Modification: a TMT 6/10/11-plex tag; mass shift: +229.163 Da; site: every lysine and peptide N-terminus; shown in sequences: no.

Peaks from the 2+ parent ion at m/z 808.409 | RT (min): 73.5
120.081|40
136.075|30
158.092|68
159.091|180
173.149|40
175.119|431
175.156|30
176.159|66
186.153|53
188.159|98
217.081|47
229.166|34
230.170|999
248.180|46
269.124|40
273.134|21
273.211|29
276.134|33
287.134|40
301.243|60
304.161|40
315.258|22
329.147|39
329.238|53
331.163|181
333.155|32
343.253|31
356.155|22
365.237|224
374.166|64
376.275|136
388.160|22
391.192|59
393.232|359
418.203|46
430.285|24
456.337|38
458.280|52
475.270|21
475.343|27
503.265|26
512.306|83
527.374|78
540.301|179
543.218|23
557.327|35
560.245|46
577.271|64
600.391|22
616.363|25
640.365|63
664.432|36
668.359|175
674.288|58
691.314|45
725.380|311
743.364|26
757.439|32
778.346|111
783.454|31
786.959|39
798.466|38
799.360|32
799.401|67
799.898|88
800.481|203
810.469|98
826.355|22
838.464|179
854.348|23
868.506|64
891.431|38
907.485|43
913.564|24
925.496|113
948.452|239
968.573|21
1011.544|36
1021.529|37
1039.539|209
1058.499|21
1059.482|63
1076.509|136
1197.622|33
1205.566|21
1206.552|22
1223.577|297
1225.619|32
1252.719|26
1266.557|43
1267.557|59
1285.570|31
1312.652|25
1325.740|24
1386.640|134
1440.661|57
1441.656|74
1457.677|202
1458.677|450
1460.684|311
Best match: YFQGISNWSER [confident]
PTMs: only the fixed ones
Chemical formula: C71[13C]4H107N18[15N]O21
Intensity explained: 62%
Taxon: Drosophila melanogaster
Neutral mass: 1614.803 Da
Order taken from the database: none
Peak labels:
175.12  y1 +R
304.16  y2 +E
391.19  y3 +S
577.27  y4 +W
691.31  y5 +N
778.35  y6 +S
891.43  y7 +I
948.45  y8 +G
1076.51  y9 +Q
1223.58  y10 +F
393.23  b1 +Y
540.30  b2 +F
668.36  b3 +Q
725.38  b4 +G
838.46  b5 +I
925.50  b6 +S
1039.54  b7 +N
1225.62  b8 +W
1312.65  b9 +S
158.09  y1-17
287.13  y2-17
374.17  y3-17
560.25  y4-17
674.29  y5-17
1058.50  y9-18
1059.48  y9-17
1205.57  y10-18
1206.55  y10-17
907.49  b6-18
1021.53  b7-18
365.24  a1
512.31  a2
640.37  a3
810.47  a5
1011.54  a7
1197.62  a8
799.40  precursor-18^2+
799.90  precursor-17^2+
217.08  int SE
276.13  int FQ
333.16  int FQG
388.16  int SNW
120.08  immonium F
136.08  immonium Y
159.09  immonium W
230.17  intact tag

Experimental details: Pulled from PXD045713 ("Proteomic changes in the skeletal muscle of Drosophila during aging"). Source organism: Drosophila melanogaster. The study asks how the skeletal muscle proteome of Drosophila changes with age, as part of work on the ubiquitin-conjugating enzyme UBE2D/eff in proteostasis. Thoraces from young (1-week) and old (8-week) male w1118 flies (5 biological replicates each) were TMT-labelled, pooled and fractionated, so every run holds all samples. The sample: run type: fraction series; strain: w1118; material: thorax (skeletal muscle), male; mixed conditions: age 1 week and 8 weeks; fraction: 2. The digestion used trypsin. Note that the data were acquired on Orbitrap Fusion with HCD fragmentation.